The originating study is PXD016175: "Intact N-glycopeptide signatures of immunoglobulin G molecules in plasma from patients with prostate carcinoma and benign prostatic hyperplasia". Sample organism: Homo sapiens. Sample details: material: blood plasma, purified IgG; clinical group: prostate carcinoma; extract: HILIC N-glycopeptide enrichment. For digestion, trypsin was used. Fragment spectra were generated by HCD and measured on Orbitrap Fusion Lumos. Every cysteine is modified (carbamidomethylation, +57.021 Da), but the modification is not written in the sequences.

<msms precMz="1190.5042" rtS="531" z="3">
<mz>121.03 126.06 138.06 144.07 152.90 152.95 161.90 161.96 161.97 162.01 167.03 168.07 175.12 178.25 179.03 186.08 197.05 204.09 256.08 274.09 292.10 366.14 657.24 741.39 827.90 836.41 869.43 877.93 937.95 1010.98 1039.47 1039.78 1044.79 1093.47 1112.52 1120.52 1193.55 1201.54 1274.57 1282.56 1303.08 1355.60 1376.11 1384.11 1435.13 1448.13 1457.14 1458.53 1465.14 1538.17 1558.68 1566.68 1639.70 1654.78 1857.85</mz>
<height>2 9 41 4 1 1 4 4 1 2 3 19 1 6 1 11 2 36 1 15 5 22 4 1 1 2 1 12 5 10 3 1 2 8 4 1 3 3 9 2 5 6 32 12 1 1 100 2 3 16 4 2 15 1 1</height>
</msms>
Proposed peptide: unassigned